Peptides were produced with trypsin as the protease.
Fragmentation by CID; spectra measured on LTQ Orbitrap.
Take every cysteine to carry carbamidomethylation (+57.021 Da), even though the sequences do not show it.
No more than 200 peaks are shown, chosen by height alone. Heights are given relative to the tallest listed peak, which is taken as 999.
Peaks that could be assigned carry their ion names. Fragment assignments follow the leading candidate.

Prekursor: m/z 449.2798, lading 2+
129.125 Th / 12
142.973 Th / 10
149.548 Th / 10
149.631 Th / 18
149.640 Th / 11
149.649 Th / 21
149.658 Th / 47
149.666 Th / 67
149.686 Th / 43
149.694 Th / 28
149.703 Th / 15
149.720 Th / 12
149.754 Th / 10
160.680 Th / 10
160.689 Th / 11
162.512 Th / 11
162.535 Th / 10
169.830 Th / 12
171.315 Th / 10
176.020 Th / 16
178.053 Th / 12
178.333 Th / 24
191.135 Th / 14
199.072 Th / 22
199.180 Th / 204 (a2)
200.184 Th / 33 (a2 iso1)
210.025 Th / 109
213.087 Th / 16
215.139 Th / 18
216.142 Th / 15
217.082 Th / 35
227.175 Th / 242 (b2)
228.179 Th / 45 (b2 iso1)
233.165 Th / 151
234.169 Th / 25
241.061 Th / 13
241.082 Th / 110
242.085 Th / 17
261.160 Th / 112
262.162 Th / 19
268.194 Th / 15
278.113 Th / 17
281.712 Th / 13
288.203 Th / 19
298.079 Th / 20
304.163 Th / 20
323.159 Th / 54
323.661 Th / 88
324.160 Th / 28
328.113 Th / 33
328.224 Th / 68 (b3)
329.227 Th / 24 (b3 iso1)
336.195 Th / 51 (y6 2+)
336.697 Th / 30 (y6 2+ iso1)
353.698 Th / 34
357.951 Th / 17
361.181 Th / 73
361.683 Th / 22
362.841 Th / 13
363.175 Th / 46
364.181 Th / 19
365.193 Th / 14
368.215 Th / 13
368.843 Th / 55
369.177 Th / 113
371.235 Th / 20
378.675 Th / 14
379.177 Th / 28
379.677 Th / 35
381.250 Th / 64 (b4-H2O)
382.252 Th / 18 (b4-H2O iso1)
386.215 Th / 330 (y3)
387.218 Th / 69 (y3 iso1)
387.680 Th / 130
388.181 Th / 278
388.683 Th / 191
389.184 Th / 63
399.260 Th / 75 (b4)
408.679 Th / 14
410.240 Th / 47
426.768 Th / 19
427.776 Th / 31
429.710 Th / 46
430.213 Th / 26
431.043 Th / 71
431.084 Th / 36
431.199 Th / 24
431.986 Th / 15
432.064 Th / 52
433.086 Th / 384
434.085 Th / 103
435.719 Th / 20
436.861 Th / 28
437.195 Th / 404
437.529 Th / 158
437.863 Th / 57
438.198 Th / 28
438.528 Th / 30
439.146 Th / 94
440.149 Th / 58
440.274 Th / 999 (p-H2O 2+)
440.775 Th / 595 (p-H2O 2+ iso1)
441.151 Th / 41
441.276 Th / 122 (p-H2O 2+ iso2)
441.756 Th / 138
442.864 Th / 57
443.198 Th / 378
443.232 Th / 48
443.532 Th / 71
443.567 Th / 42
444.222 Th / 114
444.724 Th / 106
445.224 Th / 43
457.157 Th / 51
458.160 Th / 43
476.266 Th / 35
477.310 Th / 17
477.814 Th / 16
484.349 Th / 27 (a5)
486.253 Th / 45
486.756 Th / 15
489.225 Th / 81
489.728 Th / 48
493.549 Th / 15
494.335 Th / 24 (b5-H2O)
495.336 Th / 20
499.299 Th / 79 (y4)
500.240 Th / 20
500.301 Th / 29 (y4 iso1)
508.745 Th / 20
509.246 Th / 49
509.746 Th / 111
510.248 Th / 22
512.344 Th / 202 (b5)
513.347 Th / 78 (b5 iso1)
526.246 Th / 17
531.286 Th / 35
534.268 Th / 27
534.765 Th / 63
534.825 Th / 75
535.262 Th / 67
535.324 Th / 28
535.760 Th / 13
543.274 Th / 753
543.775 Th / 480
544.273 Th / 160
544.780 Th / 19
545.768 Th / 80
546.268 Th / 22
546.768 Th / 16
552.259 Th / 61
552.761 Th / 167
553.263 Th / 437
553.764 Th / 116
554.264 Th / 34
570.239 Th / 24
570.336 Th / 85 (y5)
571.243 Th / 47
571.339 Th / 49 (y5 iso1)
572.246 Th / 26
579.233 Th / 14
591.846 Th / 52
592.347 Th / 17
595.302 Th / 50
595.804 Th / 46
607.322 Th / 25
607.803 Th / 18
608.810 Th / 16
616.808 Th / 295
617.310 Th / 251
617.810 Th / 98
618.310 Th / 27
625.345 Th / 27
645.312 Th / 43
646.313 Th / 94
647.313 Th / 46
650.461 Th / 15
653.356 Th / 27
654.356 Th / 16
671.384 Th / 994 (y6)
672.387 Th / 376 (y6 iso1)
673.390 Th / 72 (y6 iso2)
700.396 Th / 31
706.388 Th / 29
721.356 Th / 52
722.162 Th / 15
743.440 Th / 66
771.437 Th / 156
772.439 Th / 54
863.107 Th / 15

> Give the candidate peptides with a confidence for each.
LITALPNR
Match probability: 0.95

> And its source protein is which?
Thiol-disulfide oxidoreductase (D7S40_13410, A0A641A4J5), residues 73 to 80 (other genes whose proteins hold it: 8).